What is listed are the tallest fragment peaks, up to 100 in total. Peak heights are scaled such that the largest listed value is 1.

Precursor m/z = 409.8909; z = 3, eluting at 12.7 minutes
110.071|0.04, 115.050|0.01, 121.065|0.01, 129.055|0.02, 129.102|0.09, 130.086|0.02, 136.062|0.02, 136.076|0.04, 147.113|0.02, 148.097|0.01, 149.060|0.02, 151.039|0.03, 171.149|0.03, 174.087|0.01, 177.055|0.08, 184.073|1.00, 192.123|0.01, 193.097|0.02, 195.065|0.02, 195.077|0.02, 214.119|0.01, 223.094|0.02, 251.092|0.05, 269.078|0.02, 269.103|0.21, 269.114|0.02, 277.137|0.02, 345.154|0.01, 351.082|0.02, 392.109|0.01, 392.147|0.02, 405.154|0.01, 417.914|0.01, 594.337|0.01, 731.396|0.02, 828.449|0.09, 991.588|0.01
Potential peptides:
  VVNSPHRQYK (probable, 90%)
Modified residues: none; Theoretical neutral mass: 1226.6520 Da; Mass error: -0.9 ppm; Matched intensity: 17%; Bond coverage: 4 of 9; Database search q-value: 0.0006; Source protein: Solute carrier family 25 member 32 (SLC25A32, Q9H2D1); Species: Homo sapiens; Measured neutral mass: 1226.651 Da; Residues the ladder does not order: V1-S4, R7-Y9
Labelled peaks: y1 147.113, y4 594.337, y5 731.396, y6 828.449, y1-H2O 129.102, y1-NH3 130.086, a2 171.149, imm(H) 110.071, imm(Y) 136.076

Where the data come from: Organism: Homo sapiens. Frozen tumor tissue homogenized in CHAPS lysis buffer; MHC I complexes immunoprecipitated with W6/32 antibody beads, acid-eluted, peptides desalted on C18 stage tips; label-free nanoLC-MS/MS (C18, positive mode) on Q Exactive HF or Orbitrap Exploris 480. Sample conditions: material: lung tumor tissue; clinical group: non-small cell lung carcinoma; extract: MHC class I immunoprecipitation (W6/32), eluted peptides. There was no protease digestion in this experiment.